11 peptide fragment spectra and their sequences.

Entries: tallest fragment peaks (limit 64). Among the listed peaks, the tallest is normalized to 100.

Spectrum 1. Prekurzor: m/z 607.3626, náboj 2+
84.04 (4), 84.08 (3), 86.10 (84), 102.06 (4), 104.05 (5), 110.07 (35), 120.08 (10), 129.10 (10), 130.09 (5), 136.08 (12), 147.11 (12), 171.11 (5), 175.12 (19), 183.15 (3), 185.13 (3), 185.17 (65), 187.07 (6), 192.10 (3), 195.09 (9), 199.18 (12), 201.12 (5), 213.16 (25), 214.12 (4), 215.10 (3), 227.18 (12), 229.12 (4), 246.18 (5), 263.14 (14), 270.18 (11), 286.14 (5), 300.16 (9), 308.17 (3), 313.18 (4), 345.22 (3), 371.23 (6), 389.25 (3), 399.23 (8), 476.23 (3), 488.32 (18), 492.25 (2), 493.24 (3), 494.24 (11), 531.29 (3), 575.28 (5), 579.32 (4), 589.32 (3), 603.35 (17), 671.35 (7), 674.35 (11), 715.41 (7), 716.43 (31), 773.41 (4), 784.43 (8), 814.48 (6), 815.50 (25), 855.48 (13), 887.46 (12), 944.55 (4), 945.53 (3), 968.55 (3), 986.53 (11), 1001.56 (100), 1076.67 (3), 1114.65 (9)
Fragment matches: 175.12 [y1 +R] | 389.25 [y3 +TL] | 488.32 [y4 +V] | 603.35 [y5 +D] | 716.43 [y6 +L] | 815.50 [y7 +V] | 944.55 [y8 +E] | 1001.56 [y9 +G] | 1114.65 [y10 +L] | 213.16 [b2 +VL] | 270.18 [b3 +G] | 399.23 [b4 +E] | 185.17 [a2] | 371.23 [a4] | 171.11 [int(LG)] | 187.07 [int(GE)] | 201.12 [int(VT)] | 215.10 [int(DV)] | 229.12 [int(EV)] | 286.14 [int(GEV)] | 300.16 [int(LGE)] | 84.04 [E-18 immonium] | 86.10 [L/I immonium] | 102.06 [E immonium]
Putative peptide: VLGEVLDVTLR [high, 99%]
Elemental formula: C54H96N14O17
Backbone bonds with an ion: 9 of 10
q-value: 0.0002
Order not shown by the fragments: T9-L10

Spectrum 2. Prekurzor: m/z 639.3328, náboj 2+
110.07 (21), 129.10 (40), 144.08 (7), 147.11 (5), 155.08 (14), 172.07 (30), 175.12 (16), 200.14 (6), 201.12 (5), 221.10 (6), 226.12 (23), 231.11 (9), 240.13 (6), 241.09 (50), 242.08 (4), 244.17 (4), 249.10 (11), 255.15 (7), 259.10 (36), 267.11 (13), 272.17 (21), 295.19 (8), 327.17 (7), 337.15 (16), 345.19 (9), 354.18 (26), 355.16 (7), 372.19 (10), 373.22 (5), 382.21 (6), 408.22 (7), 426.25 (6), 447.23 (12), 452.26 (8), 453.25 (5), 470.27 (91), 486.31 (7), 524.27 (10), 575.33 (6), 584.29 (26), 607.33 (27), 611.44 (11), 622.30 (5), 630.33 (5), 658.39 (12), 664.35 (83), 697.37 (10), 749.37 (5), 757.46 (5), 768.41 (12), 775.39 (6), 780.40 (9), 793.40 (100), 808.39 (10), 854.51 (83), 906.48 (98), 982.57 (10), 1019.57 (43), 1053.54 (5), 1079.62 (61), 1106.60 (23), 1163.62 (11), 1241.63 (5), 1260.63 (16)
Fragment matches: 175.12 [y1 +R] | 272.17 [y2 +P] | 373.22 [y3 +T] | 470.27 [y4 +P] | 607.33 [y5 +H] | 664.35 [y6 +G] | 793.40 [y7 +E] | 906.48 [y8 +L] | 1019.57 [y9 +L] | 1106.60 [y10 +S] | 1163.62 [y11 +G] | 172.07 [b2 +NG] | 259.10 [b3 +S] | 372.19 [b4 +L] | 808.39 [b8] | 255.15 [y2-17] | 452.26 [y4-18] | 453.25 [y4-17] | 775.39 [y7-18] | 241.09 [b3-18] | 242.08 [b3-17] | 354.18 [b4-18] | 355.16 [b4-17] | 144.08 [a2] | 231.11 [a3] | 780.40 [a8] | 630.33 [prec-18^2] | 201.12 [int(SL)] | 110.07 [H immonium]
Putative peptide: NGSLLEGHPTPR [high, 99%]
Elemental formula: C54H88N18O18
Backbone bonds with an ion: 11 of 11
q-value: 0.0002
Order not shown by the fragments: none

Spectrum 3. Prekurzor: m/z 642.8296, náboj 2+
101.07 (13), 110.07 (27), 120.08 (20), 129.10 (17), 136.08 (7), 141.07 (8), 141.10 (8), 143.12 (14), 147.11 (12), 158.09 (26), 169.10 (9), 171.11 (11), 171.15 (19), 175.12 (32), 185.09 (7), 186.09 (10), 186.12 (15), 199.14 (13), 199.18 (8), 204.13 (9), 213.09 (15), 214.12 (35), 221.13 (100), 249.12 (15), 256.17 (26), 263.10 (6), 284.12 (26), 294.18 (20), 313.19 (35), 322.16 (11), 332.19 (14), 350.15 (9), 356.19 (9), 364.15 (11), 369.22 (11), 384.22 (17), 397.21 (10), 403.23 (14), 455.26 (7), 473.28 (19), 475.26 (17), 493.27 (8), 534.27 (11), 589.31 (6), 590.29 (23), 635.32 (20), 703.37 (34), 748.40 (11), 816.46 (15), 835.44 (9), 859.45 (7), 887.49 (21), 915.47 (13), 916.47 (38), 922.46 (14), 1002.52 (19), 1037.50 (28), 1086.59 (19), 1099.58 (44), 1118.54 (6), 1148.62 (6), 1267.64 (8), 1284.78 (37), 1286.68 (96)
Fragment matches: 175.12 [y1 +R] | 475.26 [y4 +TAQ] | 590.29 [y5 +D] | 703.37 [y6 +L] | 816.46 [y7 +L] | 887.49 [y8 +A] | 1002.52 [y9 +D] | 1099.58 [y10 +P] | 186.09 [b2 +NA] | 158.09 [a2] | 284.12 [int(APD)] | 397.21 [int(PDAL)] | 101.07 [Q immonium]
Putative peptide: NAPDALLDTAQR [high, 99%]
Elemental formula: C53H89N17O20
Backbone bonds with an ion: 8 of 11
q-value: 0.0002
Order not shown by the fragments: N1-A2, T9-Q11

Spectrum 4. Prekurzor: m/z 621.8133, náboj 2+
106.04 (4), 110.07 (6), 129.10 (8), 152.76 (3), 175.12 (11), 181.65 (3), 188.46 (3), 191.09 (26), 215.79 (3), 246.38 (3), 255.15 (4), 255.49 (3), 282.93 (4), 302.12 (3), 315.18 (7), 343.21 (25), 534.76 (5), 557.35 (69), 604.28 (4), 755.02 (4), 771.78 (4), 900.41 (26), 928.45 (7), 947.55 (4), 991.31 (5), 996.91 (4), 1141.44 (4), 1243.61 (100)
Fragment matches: 175.12 [y1 +R] | 343.21 [y3 +AP] | 928.45 [y10] | 315.18 [b3 +SAR] | 900.41 [b10] | 534.76 [b12^2 +AP] | 255.15 [y2-17]
Putative peptide: SARPGTGSADAPR [fairly high, 90%]
Elemental formula: C49H83N19O19
Backbone bonds with an ion: 3 of 12
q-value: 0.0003
Order not shown by the fragments: S1-R3, P4-D10, A11-P12

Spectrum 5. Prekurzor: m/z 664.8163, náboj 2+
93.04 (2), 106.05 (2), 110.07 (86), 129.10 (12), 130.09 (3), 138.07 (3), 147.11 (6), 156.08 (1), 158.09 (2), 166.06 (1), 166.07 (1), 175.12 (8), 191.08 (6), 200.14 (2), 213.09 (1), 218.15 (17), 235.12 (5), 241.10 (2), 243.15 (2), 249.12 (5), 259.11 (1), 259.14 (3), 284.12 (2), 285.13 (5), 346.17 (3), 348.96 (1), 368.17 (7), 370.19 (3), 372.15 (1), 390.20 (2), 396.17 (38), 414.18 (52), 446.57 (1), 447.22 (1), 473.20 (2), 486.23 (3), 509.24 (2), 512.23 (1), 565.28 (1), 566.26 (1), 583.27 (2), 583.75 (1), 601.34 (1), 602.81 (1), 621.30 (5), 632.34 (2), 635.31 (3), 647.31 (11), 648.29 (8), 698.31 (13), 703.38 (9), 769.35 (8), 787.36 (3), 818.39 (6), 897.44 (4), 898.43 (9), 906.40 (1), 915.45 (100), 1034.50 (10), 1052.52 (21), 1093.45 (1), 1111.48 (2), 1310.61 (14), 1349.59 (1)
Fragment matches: 147.11 [y1 +K] | 218.15 [y2 +A] | 390.20 [y4 +GD] | 632.34 [y6 +NK] | 703.38 [y7 +A] | 818.39 [y8 +D] | 915.45 [y9 +P] | 1052.52 [y10 +H] | 414.18 [b3 +EFH] | 1111.48 [b10] | 129.10 [y1-18] | 130.09 [y1-17] | 200.14 [y2-18] | 897.44 [y9-18] | 898.43 [y9-17] | 1034.50 [y10-18] | 259.11 [b2-18] | 396.17 [b3-18] | 1093.45 [b10-18] | 249.12 [a2] | 213.09 [int(PD)] | 235.12 [int(HP)] | 243.15 [int(NK)] | 284.12 [int(PDA)] | 285.13 [int(FH)] | 110.07 [H immonium]
Putative peptide: EFHPDANKGDAK [high, 99%]
Elemental formula: C57H85N17O20
Backbone bonds with an ion: 8 of 11
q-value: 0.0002
Order not shown by the fragments: E1-F2, N7-K8, G9-D10

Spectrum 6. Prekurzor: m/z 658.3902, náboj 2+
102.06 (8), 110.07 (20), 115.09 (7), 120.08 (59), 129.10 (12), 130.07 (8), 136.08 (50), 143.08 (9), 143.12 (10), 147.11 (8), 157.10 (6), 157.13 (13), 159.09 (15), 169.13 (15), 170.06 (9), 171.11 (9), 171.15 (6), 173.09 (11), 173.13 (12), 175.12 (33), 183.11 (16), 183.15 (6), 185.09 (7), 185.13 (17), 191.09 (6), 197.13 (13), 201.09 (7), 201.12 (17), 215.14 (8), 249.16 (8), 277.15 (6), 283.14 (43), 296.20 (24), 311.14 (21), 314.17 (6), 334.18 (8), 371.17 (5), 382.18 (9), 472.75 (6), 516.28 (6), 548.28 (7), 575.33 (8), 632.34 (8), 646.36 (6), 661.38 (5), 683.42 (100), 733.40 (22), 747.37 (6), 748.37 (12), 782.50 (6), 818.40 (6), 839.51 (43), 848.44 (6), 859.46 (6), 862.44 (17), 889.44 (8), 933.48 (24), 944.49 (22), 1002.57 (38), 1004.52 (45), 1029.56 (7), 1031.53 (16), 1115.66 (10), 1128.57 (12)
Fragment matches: 175.12 [y1 +R] | 683.42 [y6] | 782.50 [y7 +V] | 839.51 [y8 +G] | 1002.57 [y9 +Y] | 1115.66 [y10 +L] | 201.12 [b2 +VT] | 183.11 [b2-18] | 296.20 [b3-18] | 516.28 [b5-18] | 173.13 [a2] | 334.18 [int(LYG)] | 136.08 [Y immonium]
Putative peptide: VTLYGVPIVAQR [high, 99%]
Elemental formula: C61H102N16O16
Backbone bonds with an ion: 6 of 11
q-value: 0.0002
Order not shown by the fragments: V1-T2, P7-Q11

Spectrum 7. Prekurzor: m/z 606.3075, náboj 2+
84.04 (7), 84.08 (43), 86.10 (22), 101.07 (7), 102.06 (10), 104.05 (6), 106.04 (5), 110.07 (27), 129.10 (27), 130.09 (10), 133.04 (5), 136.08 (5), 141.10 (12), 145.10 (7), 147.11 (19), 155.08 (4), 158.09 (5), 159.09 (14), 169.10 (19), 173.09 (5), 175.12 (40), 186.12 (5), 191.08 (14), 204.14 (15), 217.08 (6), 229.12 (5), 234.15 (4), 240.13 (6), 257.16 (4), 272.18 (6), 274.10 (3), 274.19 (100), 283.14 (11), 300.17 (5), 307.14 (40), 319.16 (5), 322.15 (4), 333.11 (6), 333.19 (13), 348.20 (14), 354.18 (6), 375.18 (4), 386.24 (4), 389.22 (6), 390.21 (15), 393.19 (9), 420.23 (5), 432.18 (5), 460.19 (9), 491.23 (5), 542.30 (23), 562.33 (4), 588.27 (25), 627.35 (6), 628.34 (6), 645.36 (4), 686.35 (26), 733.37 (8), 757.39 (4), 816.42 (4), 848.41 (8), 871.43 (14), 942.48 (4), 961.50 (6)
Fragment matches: 175.12 [y1 +R] | 389.22 [y3 +VD] | 686.35 [y6 +PEA] | 757.39 [y7 +A] | 871.43 [y8 +N] | 173.09 [b2 +TA] | 158.09 [y1-17] | 155.08 [b2-18] | 145.10 [a2] | 84.04 [E-18 immonium] | 102.06 [E immonium]
Putative peptide: TAPANAPEAVDR [fairly high, 85%]
Elemental formula: C50H82N16O19
Backbone bonds with an ion: 6 of 11
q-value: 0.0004
Order not shown by the fragments: T1-A2, P3-A4, P7-A9, V10-D11

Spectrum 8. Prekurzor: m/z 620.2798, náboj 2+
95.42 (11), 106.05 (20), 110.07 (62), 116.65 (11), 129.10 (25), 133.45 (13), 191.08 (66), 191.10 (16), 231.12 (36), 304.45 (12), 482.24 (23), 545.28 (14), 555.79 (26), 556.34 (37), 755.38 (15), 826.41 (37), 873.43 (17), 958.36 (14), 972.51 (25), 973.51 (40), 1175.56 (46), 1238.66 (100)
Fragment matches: 755.38 [y7] | 826.41 [y8 +A] | 482.24 [y9^2 +H] | 110.07 [H immonium]
Putative peptide: M(+15.99)EHASEHAVGR [fairly high, 90%]
Elemental formula: C49H78N18O18S
Backbone bonds with an ion: 3 of 10
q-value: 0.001
Order not shown by the fragments: M1-E2, S5-R11

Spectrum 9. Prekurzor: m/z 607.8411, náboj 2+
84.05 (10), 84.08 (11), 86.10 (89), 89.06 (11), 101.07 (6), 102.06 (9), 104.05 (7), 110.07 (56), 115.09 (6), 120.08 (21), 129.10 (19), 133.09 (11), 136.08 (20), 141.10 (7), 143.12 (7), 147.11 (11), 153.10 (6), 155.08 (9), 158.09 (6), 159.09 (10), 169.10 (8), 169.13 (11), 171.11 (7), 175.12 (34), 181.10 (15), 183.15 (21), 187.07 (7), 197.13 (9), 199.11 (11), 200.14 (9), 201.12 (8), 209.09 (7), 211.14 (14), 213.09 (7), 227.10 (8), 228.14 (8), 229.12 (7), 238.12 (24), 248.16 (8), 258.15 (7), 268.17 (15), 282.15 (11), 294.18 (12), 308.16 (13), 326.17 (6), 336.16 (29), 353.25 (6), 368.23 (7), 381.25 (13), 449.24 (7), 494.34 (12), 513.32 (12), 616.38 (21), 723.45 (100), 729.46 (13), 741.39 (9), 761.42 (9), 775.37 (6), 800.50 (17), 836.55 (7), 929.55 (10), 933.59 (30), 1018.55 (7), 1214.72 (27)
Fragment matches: 175.12 [y1 +R] | 616.38 [y6] | 729.46 [y7 +L] | 800.50 [y8 +A] | 929.55 [y9 +E] | 187.07 [b2 +AD] | 158.09 [y1-17] | 258.15 [a3] | 84.05 [E-18 immonium] | 86.10 [L/I immonium] | 102.06 [E immonium]
Putative peptide: ADVEALSAVLAR [high, 99%]
Elemental formula: C52H91N15O18
Backbone bonds with an ion: 6 of 11
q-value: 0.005
Order not shown by the fragments: A1-D2, S7-A11

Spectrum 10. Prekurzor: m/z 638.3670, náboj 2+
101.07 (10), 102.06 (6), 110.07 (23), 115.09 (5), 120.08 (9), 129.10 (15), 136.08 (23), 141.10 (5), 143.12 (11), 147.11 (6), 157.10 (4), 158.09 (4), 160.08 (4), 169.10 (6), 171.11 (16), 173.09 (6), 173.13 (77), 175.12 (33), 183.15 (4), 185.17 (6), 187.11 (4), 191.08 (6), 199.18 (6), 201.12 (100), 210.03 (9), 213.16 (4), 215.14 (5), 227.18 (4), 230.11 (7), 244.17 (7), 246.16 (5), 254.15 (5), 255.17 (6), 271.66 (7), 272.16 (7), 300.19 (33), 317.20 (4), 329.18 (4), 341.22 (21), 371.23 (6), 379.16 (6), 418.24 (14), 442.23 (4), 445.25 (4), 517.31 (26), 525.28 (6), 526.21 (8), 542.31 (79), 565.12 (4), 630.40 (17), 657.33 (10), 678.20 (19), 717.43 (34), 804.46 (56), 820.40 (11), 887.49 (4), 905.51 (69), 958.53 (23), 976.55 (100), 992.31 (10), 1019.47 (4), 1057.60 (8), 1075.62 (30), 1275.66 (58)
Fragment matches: 175.12 [y1 +R] | 246.16 [y2 +A] | 317.20 [y3 +A] | 418.24 [y4 +T] | 517.31 [y5 +V] | 630.40 [y6 +I] | 717.43 [y7 +S] | 804.46 [y8 +S] | 905.51 [y9 +T] | 976.55 [y10 +A] | 1075.62 [y11 +V] | 201.12 [b2 +SL] | 300.19 [b3 +V] | 371.23 [b4 +A] | 158.09 [y1-17] | 958.53 [y10-18] | 1057.60 [y11-18] | 173.13 [a2] | 143.12 [int(VA-28)] | 171.11 [int(VA)] | 173.09 [int(AT)] | 185.17 [int(LV-28)] | 213.16 [int(LV)]
Putative peptide: SLVATSSIVTAAR [high, 99%]
Elemental formula: C54H98N16O19
Backbone bonds with an ion: 11 of 12
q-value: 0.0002
Order not shown by the fragments: S1-L2

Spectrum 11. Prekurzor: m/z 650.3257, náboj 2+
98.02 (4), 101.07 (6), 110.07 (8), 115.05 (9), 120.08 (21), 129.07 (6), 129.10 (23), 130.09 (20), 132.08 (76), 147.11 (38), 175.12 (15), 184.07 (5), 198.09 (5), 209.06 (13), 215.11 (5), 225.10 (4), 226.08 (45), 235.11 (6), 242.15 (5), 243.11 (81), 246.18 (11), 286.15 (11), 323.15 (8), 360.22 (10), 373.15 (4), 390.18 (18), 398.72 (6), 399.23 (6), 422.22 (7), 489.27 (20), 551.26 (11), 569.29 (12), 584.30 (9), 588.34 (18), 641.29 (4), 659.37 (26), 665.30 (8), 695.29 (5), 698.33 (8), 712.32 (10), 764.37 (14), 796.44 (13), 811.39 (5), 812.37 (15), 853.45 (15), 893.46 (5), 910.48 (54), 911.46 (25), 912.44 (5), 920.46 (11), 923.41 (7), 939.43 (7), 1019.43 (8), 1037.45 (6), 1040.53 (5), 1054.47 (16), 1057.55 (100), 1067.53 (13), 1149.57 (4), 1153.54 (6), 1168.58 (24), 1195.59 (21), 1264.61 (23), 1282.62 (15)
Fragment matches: 147.11 [y1 +K] | 246.18 [y2 +V] | 360.22 [y3 +N] | 489.27 [y4 +E] | 588.34 [y5 +V] | 659.37 [y6 +A] | 796.44 [y7 +H] | 398.72 [y7^2] | 853.45 [y8 +G] | 910.48 [y9 +G] | 1057.55 [y10 +F] | 243.11 [b2 +NQ] | 390.18 [b3 +F] | 712.32 [b7] | 811.39 [b8 +V] | 1054.47 [b10 +EN] | 1153.54 [b11 +V] | 129.10 [y1-18] | 130.09 [y1-17] | 893.46 [y9-17] | 1040.53 [y10-17] | 1168.58 [y11-17] | 584.30 [y11-18^2] | 225.10 [b2-18] | 226.08 [b2-17] | 373.15 [b3-17] | 695.29 [b7-17] | 923.41 [b9-17] | 1037.45 [b10-17] | 215.11 [a2] | 115.05 [int(GG)] | 323.15 [int(GGHA)] | 101.07 [Q immonium] | 110.07 [H immonium] | 120.08 [F immonium]
Putative peptide: NQFGGHAVENVK [high, 99%]
Elemental formula: C56H86N18O18
Backbone bonds with an ion: 10 of 11
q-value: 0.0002
Order not shown by the fragments: N1-Q2

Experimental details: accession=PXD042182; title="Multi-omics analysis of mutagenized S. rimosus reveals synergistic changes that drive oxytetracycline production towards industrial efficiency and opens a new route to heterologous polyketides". organism=Streptomyces rimosus subsp. rimosus. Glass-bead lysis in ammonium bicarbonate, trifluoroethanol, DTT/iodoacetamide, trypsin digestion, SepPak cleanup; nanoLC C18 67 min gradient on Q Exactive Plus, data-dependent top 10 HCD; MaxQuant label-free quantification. The proteins were cleaved with trypsin. These are deconvoluted peaks, so an ion of higher charge, the precursor included, can appear at its 1+ m/z.